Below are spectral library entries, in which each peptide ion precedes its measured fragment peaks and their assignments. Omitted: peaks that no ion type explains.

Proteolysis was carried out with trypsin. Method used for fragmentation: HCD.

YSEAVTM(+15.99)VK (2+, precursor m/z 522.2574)
84.081	13	Imm-K-NH3
129.102	99	y1-H2O+
130.086	14	y1-NH3+
136.075	100	Imm-Y
147.112	39	y1+
223.107	47	a2+
233.092	20	b2-H2O+
251.102	28	b2+
494.261	20	y4+
593.332	20	y5+
664.370	35	y6+
729.416	22	y7-CH4SO+
793.406	40	y7+
880.444	34	y8+
Assignment confidence: high, 99%

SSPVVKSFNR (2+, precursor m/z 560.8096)
169.132	12	internal-PV-CO
175.118	7	y1+
197.128	16	internal-PV
254.114	10	b3-H2O+
296.197	7	internal-PVV
343.198	5	b7++
371.192	11	b4+
465.266	6	y8-NH3++
473.777	100	y8++
517.291	7	y9++
523.261	21	y4+
551.799	11	precursor-H2O++
651.357	28	y5+
750.425	37	y6+
849.494	12	y7+
946.544	14	y8+
Assignment confidence: high, 99%

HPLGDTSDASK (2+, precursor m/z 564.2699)
110.071	18	Imm-H
129.102	39	y1-H2O+
147.112	46	y1+
234.145	26	y2+
235.118	56	b2+
305.185	28	y3+
330.192	45	b3-H2O+
495.740	59	y10++
555.264	100	precursor-H2O++
780.333	45	y8+
893.422	31	y9+
894.413	23	b9+
990.467	48	y10+
Assignment confidence: high, 99%